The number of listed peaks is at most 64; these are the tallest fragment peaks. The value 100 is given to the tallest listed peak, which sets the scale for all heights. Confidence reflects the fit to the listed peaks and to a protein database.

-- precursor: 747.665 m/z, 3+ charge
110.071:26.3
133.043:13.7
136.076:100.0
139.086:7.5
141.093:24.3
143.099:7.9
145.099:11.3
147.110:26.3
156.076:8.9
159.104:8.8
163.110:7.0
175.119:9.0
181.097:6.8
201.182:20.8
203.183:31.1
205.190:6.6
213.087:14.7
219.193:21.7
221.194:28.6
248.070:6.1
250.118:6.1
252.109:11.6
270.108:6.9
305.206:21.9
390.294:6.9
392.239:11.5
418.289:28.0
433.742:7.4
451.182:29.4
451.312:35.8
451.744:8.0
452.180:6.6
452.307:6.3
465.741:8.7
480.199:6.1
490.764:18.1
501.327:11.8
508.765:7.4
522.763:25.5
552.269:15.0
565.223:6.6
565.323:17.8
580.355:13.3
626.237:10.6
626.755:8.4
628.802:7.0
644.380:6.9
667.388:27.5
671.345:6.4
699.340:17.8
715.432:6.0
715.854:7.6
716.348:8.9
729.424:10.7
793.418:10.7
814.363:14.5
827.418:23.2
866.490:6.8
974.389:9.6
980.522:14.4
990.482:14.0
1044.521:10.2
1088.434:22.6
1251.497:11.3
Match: (+304.21)-SC(+57.02)FN(+0.98)C(+57.02)NYYC(+57.02)SEK(+304.21) (confidence 99%)
Modified residues: an iTRAQ 8-plex tag on the N-terminus, carbamidomethylation on C2, deamidation on N4, carbamidomethylation on C5, carbamidomethylation on C9 and an iTRAQ 8-plex tag on K12
Chemical formula: C81[13C]14H141N23[15N]2O31S3
Calculated mass: 2239.9798 Da
Share of listed intensity explained: 35%
From protein: Peritrophin-44-like protein (C7M84_000705, A0A3R7PRT5)
Residues the ladder does not order: none
Identified fragments:
| m/z | ion |
|---|---|
| 133.043 | Imm-C(cam) |
| 136.076 | Imm-Y |
| 392.239 | b1 |
| 451.312 | y1 |
| 552.269 | b2 |
| 580.355 | y2 |
| 667.388 | y3 |
| 671.345 | a3 |
| 699.340 | b3 |
| 814.363 | b4 |
| 827.418 | y4 |
| 974.389 | b5 |
| 990.482 | y5 |
| 1088.434 | b6 |
| 1251.497 | b7 |

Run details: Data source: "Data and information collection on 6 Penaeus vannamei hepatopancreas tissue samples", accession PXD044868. The analysed material came from Penaeus vannamei. Shrimp (Penaeus vannamei) were injected with dsRNA against interferon regulatory factor (PvIRF) or control EGFP dsRNA, then infected with white spot syndrome virus 12 h later. Hepatopancreas was collected 12 h after infection, pooled into three subgroups per group, and profiled by iTRAQ quantitative proteomics. Sample conditions: material: hepatopancreas; treatment: white spot syndrome virus infection; time: 12 h post infection. Proteolysis: trypsin. The instrument used was Q Exactive HF.